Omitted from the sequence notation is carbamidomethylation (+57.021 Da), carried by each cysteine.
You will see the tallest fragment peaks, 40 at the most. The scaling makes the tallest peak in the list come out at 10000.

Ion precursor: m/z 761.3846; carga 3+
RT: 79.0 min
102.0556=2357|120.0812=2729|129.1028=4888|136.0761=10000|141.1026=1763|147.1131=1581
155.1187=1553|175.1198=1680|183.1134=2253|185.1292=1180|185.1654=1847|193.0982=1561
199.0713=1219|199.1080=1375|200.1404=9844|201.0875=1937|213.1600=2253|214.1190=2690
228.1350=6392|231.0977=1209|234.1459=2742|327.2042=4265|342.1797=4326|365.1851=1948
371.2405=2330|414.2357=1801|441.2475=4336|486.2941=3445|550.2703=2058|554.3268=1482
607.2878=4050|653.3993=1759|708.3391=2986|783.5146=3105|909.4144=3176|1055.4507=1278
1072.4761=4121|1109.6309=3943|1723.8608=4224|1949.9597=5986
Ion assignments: 102.0556 [imm(E)] | 129.1028 [y1-H2O] | 136.0761 [imm(Y)] | 147.1131 [y1] | 185.1654 [internal VL-CO] | 200.1404 [a2] | 213.1600 [internal VL] | 214.1190 [internal NV] | 228.1350 [b2] | 231.0977 [internal TE] | 234.1459 [y2] | 327.2042 [internal INV] | 342.1797 [b3] | 365.1851 [y3] | 441.2475 [b4] | 550.2703 [y5] | 554.3268 [b5] | 607.2878 [y6] | 653.3993 [b6] | 708.3391 [y7] | 909.4144 [y9] | 1055.4507 [y10-NH3] | 1072.4761 [y10]
Call: NINVLVLDTEVYSNTGGQMSK
Match probability: 99%
Lower-ranked matches: none
Calculated mass: 2281.1260 Da | Error: +2.6 ppm | Intensity explained: 66% | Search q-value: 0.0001 | Source protein: Pyruvate:ferredoxin (Flavodoxin) oxidoreductase (HMPREF9195_00206, A0AA87NRN2) | Position in protein: 998-1018 | Measured neutral mass: 2281.132 Da | Order taken from the database: N1-I2, L7-V11, S13-N14, G17-Q18

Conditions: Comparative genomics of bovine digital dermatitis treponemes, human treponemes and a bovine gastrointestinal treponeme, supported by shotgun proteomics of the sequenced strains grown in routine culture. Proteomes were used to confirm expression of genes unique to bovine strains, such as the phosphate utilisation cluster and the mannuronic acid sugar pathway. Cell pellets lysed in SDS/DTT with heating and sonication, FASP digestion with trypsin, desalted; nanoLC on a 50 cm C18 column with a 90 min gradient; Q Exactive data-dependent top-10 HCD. Recorded for this sample: organism: Treponema sp. T19; material: cell pellet. The sample was digested using trypsin. MS/MS acquired on Q Exactive.